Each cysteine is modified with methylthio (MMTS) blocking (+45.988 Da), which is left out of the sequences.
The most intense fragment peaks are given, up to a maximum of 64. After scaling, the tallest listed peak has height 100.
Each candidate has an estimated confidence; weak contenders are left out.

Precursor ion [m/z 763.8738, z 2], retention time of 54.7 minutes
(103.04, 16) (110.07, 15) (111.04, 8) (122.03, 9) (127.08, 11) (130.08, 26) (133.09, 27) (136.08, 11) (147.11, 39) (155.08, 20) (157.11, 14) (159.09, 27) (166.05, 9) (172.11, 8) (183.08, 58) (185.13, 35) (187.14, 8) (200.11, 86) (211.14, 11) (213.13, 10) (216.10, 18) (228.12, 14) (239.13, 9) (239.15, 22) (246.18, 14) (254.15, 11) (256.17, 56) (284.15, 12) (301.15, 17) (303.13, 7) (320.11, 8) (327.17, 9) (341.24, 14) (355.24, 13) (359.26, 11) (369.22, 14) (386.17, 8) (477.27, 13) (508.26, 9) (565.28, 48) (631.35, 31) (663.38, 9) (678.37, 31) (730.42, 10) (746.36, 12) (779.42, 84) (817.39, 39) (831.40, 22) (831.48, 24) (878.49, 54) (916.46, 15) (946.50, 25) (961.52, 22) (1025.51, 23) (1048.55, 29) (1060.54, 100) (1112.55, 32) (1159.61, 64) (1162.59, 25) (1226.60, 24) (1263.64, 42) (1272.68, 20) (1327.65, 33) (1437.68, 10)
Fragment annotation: 200.11: b2, 779.42: y7, 878.49: y8, 565.28: y5, 1263.64: y12-CH4SO, 147.11: y1, 1327.65: y12, 1112.55: y10, 678.37: y6, 1048.55: y10-CH4SO, 1226.60: y11, 1025.51: y9, 961.52: y9-CH4SO, 301.15: b3, 246.18: y2, 1437.68: y13-H2O, 508.26: y4, 320.11: int. LGC, 172.11: a2, 303.13: int. TNS
Plausible peptides:
1) AQTNSM(+15.99)VTLGCLVK: high
Theoretical neutral mass: 1525.7303 Da | Precursor error: +1.8 ppm | Intensity explained: 40% | Backbone bonds with an ion: 11 of 13 | Order not shown by the fragments: A1-Q2, C11-L12

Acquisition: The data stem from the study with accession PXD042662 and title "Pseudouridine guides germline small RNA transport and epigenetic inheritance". The analysed material came from Arabidopsis thaliana. Sample details: extract: anti-GFP immunoprecipitation. Digestion of the proteins employed trypsin. Spectra were acquired on Orbitrap Exploris 480.